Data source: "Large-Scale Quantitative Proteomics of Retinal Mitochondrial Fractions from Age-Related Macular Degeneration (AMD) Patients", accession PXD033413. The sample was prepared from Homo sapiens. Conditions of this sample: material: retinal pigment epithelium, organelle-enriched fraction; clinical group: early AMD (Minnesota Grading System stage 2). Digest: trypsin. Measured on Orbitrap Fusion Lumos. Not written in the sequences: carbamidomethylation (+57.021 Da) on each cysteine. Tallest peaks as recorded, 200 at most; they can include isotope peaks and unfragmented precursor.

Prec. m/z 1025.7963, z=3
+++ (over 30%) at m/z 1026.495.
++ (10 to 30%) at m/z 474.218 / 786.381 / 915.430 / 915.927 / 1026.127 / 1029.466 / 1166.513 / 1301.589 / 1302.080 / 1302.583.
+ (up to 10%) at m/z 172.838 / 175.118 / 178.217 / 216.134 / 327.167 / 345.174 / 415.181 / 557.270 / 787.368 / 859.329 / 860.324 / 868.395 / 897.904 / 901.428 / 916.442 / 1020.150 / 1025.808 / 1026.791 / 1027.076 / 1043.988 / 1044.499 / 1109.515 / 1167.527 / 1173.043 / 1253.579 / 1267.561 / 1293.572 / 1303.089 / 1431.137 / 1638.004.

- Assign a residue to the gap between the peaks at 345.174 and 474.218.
  The interval measures 129.044 and matches glutamate (E), residue mass 129.043.

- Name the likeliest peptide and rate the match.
    SKEEPCEEGSLPQSLHTHQDTQGTSHR (0.99)

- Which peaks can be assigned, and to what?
  175.118 → y1 +R
557.270 → y5
786.381 → y7 +TQ
901.428 → y8 +D
1029.466 → y9 +Q
1166.513 → y10 +H
1267.561 → y11 +T
915.430 → y16^2+
1043.988 → y19^2+ +GSL
1173.043 → y21^2+ +EE
1301.589 → y23^2+ +PC
216.134 → b2 +SK
345.174 → b3 +E
474.218 → b4 +E
327.167 → b3-18
915.927 → y16^2+ isotope
1302.080 → y23^2+ isotope
1302.583 → y23^2+ 2nd isotope
1303.089 → y23^2+ 3rd isotope

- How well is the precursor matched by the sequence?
  Since the calculated m/z is 1025.7989, the error works out to -2.5 ppm.

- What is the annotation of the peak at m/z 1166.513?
  m/z 1166.513 is due to y10, that is, the last 10 residues (HQDTQGTSHR), charge 1+.

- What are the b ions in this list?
  b2, b3 and b4.

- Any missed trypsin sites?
  1 missed: after K2.